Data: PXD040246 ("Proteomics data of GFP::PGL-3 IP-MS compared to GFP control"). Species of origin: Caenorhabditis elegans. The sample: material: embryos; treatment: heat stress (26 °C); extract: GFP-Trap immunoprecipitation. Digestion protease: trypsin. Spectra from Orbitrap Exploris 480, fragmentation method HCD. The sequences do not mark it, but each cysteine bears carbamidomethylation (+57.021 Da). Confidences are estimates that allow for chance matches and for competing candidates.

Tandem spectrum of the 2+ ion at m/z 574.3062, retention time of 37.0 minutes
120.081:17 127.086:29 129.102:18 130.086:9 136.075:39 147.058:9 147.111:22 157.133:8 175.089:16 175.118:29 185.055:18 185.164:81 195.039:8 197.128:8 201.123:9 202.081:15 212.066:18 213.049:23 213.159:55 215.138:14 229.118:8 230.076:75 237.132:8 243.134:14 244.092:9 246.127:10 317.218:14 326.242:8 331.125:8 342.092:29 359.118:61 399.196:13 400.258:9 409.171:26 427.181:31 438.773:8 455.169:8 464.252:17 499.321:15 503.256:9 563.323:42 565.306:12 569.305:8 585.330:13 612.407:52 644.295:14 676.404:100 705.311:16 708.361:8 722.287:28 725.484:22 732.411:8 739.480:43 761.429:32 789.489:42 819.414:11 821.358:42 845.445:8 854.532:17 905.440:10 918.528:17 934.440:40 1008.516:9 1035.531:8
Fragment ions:
- 129.10: y1-H2O
- 130.09: y1-NH3
- 147.11: y1
- 202.08: a2
- 212.07: b2-H2O
- 213.05: b2-NH3
- 230.08: b2
- 317.22: y3
- 326.24: IIV internal
- 331.13: a3
- 342.09: b3-NH3
- 359.12: b3
- 464.25: y4
- 499.32: y5-CH4SO
- 563.32: y5
- 612.41: y6-CH4SO
- 676.40: y6
- 789.49: y7
- 854.53: y8-CH4SO
- 918.53: y8
Leading candidate: DNEIIVM(ox)GLK
Chance of being right: 0.99
Lower-ranked matches: nothing close
Modifications: oxidation on M7 | Theoretical neutral mass: 1146.5955 Da | Intensity explained: 42% | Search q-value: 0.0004 | Protein match: Glutamate-rich WD repeat-containing protein 1 (grwd-1, Q9N393) | Species: Caenorhabditis elegans | Measured neutral mass: 1146.598 Da